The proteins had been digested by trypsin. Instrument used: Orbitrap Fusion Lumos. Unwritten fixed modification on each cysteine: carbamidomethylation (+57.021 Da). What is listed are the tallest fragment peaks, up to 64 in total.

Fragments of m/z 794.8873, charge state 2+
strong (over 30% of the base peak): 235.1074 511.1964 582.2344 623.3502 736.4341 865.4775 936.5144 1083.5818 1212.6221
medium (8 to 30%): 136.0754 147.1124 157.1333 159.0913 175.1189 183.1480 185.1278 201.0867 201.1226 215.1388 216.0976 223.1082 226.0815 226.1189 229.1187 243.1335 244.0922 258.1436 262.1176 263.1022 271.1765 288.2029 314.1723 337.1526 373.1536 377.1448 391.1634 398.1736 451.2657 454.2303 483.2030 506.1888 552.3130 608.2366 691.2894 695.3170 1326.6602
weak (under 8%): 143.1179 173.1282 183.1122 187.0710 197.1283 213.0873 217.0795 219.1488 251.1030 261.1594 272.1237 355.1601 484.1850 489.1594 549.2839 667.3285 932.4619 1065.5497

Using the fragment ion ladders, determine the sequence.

Precursor m/z 794.8873 at 2+ works out to 1587.760 Da neutral mass.

Take water plus a proton (19.018) as the start and read the y series from the C-terminus:
y1 175.1189: +156.1011 = R
y2 288.2029: +113.0840 = L/I
y3 451.2657: +163.0628 = Y
y4 552.3130: +101.0473 = T
y5 623.3502: +71.0372 = A
y6 736.4341: +113.0839 = L/I
y7 865.4775: +129.0434 = E
y8 936.5144: +71.0369 = A
y9 1083.5818: +147.0674 = F
y10 1212.6221: +129.0403 = E
y11 1326.6602: +114.0381 = N
Subtracting the last y ion from MH+: 262.11 = a gap that may be D + F (this step gives no order)

b ions: N-terminus first, starting mass one proton (1.007):
b2 263.1022: +262.0949 = a gap that may be D + F, or M + M (this step gives no order)
b3 377.1448: +114.0426 = N
b4 506.1888: +129.0440 = E

Putting the steps together: <gap 262.0949>NEFAELATYLR. This is not a full sequence. Each L may be isoleucine.

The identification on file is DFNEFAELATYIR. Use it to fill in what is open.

Gap 262.0949 -> DF (262.095)
Its calculated mass is 1587.757 Da, and the precursor gives 1587.760.

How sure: secure
Interpreted peaks: 936.51: y8; 1083.58: y9; 865.48: y7; 235.11: a2; 623.35: y5; 736.43: y6; 1212.62: y10; 552.31: y4; 263.10: b2; 175.12: y1; 244.09: internal NE; 136.08: Imm-Y; 506.19: b4; 157.13: internal LA-CO; 1326.66: y11; 377.14: b3; 215.14: internal EL-CO; 226.08: internal NE-H2O; 391.16: internal FNE; 185.13: internal LA; 243.13: internal EL; 201.09: internal AE; 216.10: internal NE-CO; 451.27: y3; 271.18: y2-NH3; 314.17: internal AEL; 262.12: internal FN; 288.20: y2; 489.16: b4-NH3